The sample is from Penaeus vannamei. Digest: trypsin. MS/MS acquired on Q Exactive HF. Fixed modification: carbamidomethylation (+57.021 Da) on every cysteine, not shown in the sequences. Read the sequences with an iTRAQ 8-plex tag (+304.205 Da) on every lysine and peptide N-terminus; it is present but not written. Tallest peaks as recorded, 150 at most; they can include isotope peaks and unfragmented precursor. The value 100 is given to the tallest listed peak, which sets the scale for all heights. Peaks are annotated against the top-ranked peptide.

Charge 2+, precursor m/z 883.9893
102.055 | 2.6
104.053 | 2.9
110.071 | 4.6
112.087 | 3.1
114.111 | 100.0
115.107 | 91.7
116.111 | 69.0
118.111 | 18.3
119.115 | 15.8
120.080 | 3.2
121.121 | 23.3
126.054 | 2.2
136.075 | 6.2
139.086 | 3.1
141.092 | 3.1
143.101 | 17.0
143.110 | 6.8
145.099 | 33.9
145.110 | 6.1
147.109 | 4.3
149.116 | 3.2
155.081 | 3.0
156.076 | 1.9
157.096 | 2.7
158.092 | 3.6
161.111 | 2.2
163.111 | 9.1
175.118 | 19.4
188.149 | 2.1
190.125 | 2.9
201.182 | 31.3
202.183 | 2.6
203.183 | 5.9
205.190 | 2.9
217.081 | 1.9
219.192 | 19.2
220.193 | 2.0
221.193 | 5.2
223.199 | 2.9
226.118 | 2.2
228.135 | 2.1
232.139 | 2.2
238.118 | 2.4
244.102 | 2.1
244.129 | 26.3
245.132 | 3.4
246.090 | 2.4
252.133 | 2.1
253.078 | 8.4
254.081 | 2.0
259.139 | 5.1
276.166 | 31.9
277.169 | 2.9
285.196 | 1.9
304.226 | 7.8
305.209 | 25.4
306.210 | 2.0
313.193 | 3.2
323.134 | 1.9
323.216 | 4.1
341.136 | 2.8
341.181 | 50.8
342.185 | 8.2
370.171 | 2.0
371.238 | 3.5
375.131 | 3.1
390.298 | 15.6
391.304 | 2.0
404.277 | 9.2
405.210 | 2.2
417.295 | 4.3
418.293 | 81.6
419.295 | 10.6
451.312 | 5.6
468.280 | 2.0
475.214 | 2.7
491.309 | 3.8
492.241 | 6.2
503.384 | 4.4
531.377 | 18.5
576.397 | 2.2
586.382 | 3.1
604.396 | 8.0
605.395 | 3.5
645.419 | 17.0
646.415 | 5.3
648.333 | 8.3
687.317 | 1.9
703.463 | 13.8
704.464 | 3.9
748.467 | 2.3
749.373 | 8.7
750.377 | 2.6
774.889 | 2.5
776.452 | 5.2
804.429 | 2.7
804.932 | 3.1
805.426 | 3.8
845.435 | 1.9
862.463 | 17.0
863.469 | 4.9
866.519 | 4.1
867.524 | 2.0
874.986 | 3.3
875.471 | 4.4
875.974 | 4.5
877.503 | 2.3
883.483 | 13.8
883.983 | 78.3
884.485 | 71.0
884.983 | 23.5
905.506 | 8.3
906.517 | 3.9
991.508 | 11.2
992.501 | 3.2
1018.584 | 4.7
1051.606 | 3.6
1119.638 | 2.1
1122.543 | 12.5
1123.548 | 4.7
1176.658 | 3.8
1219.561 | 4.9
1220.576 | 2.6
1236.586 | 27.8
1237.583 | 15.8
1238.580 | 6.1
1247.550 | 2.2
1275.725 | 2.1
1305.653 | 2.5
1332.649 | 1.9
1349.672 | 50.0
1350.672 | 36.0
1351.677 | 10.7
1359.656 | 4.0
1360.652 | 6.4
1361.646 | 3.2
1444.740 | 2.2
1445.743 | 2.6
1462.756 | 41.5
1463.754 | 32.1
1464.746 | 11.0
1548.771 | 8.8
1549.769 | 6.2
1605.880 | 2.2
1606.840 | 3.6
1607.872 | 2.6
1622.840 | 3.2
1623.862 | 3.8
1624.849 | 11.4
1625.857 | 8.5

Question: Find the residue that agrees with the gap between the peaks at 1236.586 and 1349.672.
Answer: Peak-to-peak difference 113.086; matches leucine or isoleucine (L/I), residue mass 113.084.

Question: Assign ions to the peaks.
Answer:
ion	m/z
y1	175.118
y2	276.166
y3	405.210
y4	492.241
y6	648.333
y7	749.373
y8	862.463
y9	991.508
y10	1122.543
y11	1236.586
y12	1349.672
b1	418.293
b2	531.377
b3	645.419
b4	776.452
b5	905.506
b6	1018.584
b7	1119.638
b8	1176.658
b9	1275.725
y1-NH3	158.092
y2-NH3	259.139
y4-NH3	475.214
y8-NH3	845.435
y11-NH3	1219.561
y12-NH3	1332.649
a1	390.298
a2	503.384
a4	748.467
prec-H2O++	874.986
prec-NH3++	875.471
prec++	883.983
int. GV	157.096
int. SE	217.081
int. GVS-H2O	226.118
int. IN	228.135
int. GVS	244.129
int. NM	246.090
int. NME	375.131
immonium E	102.055
immonium M	104.053
immonium R-NH3	112.087
whole tag	305.209
reporter ion	114.111
reporter ion	115.107
reporter ion	116.111
reporter ion	118.111
reporter ion	119.115
reporter ion	121.121
int. GVS isotope	245.132
y2 isotope	277.169
whole tag isotope	306.210
a1 isotope	391.304
b1 isotope	419.295
y7 isotope	750.377
y8 isotope	863.469
prec-NH3++ isotope	875.974
prec++ isotope	884.485
prec++ 2nd isotope	884.983
b5 isotope	906.517
y10 isotope	1123.548
y11 isotope	1237.583
y11 2nd isotope	1238.580
y12 isotope	1350.672
y12 2nd isotope	1351.677

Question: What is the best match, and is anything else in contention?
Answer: IINMELTGVSETR
Probability: 99%